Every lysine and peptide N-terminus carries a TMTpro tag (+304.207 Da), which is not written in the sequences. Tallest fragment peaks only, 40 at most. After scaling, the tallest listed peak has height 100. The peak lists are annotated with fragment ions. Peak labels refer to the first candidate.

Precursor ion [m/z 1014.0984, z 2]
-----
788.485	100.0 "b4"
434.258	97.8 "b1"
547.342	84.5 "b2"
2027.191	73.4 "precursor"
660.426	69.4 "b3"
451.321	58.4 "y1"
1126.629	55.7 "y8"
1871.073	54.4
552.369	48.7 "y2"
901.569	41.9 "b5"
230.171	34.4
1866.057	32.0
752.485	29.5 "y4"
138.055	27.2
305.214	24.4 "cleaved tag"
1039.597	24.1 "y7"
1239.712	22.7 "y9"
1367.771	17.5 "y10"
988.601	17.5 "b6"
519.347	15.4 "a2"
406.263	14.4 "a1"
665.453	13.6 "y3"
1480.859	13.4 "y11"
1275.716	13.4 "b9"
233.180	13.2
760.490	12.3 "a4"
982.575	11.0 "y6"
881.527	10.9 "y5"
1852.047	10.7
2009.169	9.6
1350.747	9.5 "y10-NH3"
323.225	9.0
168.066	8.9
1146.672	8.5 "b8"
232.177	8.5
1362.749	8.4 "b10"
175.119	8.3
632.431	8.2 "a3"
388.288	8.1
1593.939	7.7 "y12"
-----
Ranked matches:
  EIIQISGTESLTK: 0.99
PTMs: only the fixed ones; Elemental formula: C77[13C]14H157N17[15N]4O29; Theoretical neutral mass: 2026.1807 Da; Mass error: +0.8 ppm; Intensity explained: 80%; Cleavages seen: 12 of 12; Protein: Serine/threonine-protein kinase TNNI3K (TNNI3K, Q59H18); Position in protein: 288-300; Measured neutral mass: 2026.182 Da

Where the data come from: The analysed material came from Homo sapiens. The enzyme used for digestion was trypsin. Mass spectrometer used: Q Exactive HF-X. These are deconvoluted peaks, so an ion of higher charge, the precursor included, can appear at its 1+ m/z.